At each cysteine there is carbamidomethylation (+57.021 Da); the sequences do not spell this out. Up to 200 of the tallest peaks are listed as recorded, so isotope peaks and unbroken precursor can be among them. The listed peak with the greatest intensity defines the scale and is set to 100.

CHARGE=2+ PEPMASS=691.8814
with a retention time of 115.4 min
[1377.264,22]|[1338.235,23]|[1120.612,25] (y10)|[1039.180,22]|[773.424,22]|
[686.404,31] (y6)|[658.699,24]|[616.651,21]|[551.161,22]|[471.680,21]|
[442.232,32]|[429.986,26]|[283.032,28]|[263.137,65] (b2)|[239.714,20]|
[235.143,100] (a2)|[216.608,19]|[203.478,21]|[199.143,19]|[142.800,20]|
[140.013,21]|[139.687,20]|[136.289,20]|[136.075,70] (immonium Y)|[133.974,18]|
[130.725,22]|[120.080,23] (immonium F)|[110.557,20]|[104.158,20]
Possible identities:
  YVVTFSPLLDTK (prob. 0.60)
  something else (prob. 0.40)
Measured neutral mass: 1381.748 Da

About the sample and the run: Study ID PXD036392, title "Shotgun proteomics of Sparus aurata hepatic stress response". organism=Sparus aurata. Proteolysis: trypsin. For these measurements the instrument was Q Exactive.